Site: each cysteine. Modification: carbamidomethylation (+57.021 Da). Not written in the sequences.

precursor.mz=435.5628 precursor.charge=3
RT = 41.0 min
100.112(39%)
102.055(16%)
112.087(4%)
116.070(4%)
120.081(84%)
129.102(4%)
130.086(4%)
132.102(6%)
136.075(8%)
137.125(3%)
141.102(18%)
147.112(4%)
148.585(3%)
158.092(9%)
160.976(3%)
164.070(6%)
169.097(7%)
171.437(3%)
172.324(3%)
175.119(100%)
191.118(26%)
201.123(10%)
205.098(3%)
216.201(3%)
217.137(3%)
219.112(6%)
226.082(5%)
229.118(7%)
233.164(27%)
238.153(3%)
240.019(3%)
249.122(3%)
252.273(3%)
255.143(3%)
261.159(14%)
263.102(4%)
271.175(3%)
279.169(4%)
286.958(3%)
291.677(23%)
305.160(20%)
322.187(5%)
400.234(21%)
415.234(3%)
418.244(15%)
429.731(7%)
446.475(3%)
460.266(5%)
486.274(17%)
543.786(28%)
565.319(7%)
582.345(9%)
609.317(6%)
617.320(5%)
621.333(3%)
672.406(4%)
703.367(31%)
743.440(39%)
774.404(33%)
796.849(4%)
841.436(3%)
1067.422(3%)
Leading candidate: AFDLFEPGRPR
Chance of being right: 0.99
Runners-up: none
Modifications: none
Molecular formula: C60H89N17O16
Theoretical neutral mass: 1303.6673 Da
Bonds covered: 6 of 10
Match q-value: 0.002
Organism: Mycobacterium tuberculosis
Peak labels: 102.055: imm(E), 112.087: imm(R-NH3), 120.081: imm(F), 158.092: y1-NH3, 175.119: y1, 191.118: a2, 201.123: internal DL-CO, 219.112: b2, 229.118: internal DL, 233.164: internal LF-CO, 255.143: y2-NH3, 261.159: internal LF, 263.102: internal FD, 291.677: y5 2+, 429.731: y7 2+, 486.274: y8 2+, 543.786: y9 2+, 565.319: y5-NH3, 582.345: y5, 617.320: y10 2+, 841.436: y7-NH3

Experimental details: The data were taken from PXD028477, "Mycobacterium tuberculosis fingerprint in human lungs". Species in the dataset: Homo sapiens and Mycobacterium tuberculosis H37Rv. Sample conditions: material: exhaled breath condensate; extract: total protein, trypsin digest. Cleavage enzyme: trypsin. Spectra from Q Exactive HF-X.